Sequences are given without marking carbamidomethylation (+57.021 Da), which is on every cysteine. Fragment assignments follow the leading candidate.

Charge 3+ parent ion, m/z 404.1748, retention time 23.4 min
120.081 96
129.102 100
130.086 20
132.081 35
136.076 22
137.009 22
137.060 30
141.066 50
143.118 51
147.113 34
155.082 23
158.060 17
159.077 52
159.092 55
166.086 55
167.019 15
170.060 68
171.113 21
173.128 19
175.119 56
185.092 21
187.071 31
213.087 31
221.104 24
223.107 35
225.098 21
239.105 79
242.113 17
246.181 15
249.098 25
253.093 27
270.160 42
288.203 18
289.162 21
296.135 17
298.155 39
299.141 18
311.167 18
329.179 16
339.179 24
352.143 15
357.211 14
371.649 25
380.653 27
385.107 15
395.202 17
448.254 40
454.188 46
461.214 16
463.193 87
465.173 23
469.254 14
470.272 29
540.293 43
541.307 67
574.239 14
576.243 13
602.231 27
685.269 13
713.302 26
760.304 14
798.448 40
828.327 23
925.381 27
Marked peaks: 166.086 [y1 +F] | 223.107 [y2 +G] | 461.214 [y4 +HT] | 576.243 [y5 +D] | 713.302 [y6 +H] | 828.327 [y7 +D] | 925.381 [y8 +P] | 463.193 [y8 2+] | 171.113 [b2 +VA] | 454.188 [y8-H2O 2+] | 143.118 [a2] | 296.135 [int. HTG] | 465.173 [int. DPDH] | 602.231 [int. PDHDH] | 120.081 [Imm-F]
Peptide matches:
  VADPDHDHTGF, 99%
Calculated monoisotopic mass: 1209.5051 Da
Matched intensity: 27%
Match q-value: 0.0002
From protein: Mitogen-activated protein kinase 1 (MAPK1, P28482)
Position in protein: 173-183
Observed mass: 1209.503 Da

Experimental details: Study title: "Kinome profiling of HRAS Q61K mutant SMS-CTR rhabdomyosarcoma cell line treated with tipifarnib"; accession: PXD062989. Sample source (organism): Homo sapiens. Sample conditions: strain: SMS-CTR; material: rhabdomyosarcoma cell line; genotype: HRAS Q61K mutant; extract: multiplexed kinase inhibitor bead enrichment. Proteolytic enzyme: trypsin. Fragment spectra were generated by HCD and measured on Q Exactive HF.